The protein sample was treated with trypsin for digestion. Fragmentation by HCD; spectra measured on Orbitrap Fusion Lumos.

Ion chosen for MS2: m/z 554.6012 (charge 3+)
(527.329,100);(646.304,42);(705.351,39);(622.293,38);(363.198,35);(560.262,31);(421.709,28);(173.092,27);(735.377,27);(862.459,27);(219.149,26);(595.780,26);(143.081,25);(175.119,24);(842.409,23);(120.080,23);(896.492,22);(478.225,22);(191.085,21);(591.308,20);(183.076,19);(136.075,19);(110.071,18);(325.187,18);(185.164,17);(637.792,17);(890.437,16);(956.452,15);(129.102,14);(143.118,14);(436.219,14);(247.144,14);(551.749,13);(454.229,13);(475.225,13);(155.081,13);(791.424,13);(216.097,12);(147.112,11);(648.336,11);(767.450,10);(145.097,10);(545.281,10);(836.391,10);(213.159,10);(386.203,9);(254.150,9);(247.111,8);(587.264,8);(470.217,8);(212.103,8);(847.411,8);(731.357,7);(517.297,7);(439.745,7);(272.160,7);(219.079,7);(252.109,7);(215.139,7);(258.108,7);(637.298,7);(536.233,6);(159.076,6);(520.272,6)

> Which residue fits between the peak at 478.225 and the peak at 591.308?
It works out to 113.083, which fits leucine or isoleucine (L/I) (residue mass 113.084).

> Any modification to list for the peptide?
Nope.

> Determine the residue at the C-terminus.
Arginine, symbol R.

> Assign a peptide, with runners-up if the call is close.
1. EAGLTAYNHNLDTSR (prob. 0.99)

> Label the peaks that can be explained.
{"immonium H": 110.071, "immonium Y": 136.075, "a2": 173.092, "y1": 175.119, "b2-H2O": 183.076, "int LT": 215.139, "int NH": 252.109, "int GLT-H2O": 254.150, "b3": 258.108, "int GLT": 272.160, "y3": 363.198, "y7^2": 421.709, "b5-H2O": 454.229, "b9-H2O^2": 470.217, "y4": 478.225, "y9-NH3^2": 551.749, "y9^2": 560.262, "y10-NH3^2": 587.264, "y5": 591.308, "y10^2": 595.780, "y11-H2O^2": 637.298, "y11-NH3^2": 637.792, "y11^2": 646.304, "y6": 705.351, "y13^2": 731.357, "y7": 842.409, "y8": 956.452}

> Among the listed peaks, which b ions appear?
b3.

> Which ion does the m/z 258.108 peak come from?
The peak at m/z 258.108 belongs to b3, i.e. the first 3 residues (EAG), charge 1+.

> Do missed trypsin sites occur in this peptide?
No missed cleavages.